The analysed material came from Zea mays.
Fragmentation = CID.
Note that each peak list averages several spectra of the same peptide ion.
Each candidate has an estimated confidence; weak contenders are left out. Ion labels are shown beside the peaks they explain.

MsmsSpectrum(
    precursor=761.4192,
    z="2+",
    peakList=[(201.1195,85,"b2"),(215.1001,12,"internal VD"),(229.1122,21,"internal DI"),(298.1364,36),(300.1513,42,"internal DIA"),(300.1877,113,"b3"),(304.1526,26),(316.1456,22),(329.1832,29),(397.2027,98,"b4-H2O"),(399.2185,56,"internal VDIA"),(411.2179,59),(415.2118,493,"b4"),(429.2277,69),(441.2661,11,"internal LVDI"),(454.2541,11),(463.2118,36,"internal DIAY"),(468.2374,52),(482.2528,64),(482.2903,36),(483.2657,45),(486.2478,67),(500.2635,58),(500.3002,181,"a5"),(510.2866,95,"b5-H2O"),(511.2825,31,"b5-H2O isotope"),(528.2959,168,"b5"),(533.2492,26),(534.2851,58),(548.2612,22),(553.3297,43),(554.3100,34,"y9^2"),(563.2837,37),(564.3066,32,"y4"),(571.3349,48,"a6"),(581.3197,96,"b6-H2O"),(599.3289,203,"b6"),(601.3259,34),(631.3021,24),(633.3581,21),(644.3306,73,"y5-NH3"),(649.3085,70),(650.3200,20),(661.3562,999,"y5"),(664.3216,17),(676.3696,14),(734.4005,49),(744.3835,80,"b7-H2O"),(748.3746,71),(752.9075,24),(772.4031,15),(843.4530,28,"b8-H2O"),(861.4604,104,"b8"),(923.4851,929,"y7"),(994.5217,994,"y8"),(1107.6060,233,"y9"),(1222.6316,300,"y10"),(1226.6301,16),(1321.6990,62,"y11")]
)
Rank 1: SLVDIAYVPFIER
Assignment confidence: firm, 99%
Other candidates: nothing close
Modified residues: none
Molecular formula: C72H112N16O20
Calculated monoisotopic mass: 1520.8239 Da
Bonds covered: 7 of 12
Stretches of unproven order: S1-L2, Y7-V8, F10-R13